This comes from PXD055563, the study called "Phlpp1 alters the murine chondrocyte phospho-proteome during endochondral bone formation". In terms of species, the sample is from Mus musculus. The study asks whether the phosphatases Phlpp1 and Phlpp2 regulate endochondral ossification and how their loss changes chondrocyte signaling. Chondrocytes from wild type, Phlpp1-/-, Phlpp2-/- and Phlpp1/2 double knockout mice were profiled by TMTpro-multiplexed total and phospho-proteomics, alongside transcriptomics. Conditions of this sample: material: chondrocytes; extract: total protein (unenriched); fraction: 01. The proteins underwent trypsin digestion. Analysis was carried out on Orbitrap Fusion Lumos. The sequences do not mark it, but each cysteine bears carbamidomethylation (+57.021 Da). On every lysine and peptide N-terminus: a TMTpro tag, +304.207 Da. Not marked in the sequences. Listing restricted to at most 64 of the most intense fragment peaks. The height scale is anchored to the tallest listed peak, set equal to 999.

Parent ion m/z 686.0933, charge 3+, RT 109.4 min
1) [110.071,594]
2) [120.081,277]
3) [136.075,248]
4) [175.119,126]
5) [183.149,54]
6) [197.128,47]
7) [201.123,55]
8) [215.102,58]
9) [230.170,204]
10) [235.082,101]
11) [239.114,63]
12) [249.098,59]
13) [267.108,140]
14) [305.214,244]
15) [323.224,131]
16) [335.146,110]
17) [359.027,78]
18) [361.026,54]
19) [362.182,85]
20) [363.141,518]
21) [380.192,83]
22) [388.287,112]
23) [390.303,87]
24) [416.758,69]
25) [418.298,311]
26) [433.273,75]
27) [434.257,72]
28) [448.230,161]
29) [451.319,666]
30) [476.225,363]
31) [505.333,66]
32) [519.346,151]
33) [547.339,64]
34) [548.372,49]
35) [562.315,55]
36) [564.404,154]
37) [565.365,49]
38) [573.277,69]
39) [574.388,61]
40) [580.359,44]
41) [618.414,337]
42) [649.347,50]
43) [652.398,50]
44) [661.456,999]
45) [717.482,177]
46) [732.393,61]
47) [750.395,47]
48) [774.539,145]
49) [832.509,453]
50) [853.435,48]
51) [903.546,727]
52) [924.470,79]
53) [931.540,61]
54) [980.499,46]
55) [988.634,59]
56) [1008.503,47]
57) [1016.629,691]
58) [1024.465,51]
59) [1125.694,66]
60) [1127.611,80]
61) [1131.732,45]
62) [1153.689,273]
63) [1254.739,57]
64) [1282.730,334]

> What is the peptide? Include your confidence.
ITVVDALHEIPLK
Probability correct: 0.99

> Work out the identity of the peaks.
m/z 110.071: immonium H
m/z 201.123: internal TV
m/z 215.102: internal VD
m/z 239.114: internal HE-CO
m/z 249.098: internal HE-H2O
m/z 267.108: internal HE
m/z 305.214: tag ion
m/z 362.182: internal LHE-H2O
m/z 380.192: internal LHE
m/z 390.303: a1
m/z 418.298: b1
m/z 451.319: y1
m/z 519.346: b2
m/z 564.404: y2
m/z 618.414: b3
m/z 661.456: y3
m/z 717.482: b4
m/z 774.539: y4
m/z 832.509: b5
m/z 903.546: b6
m/z 988.634: a7
m/z 1016.629: b7
m/z 1125.694: a8
m/z 1153.689: b8
m/z 1254.739: a9
m/z 1282.730: b9

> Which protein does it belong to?
Insulin-like growth factor-binding protein 7 (Igfbp7, Q61581), residues 262 to 274.

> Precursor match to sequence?
m/z (calc) = 686.0936; error = -0.4 ppm.

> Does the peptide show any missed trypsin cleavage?
Missed cleavages: none.

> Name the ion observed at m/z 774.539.
That peak, m/z 774.539, is y4: the last 4 residues (IPLK), charge 1+.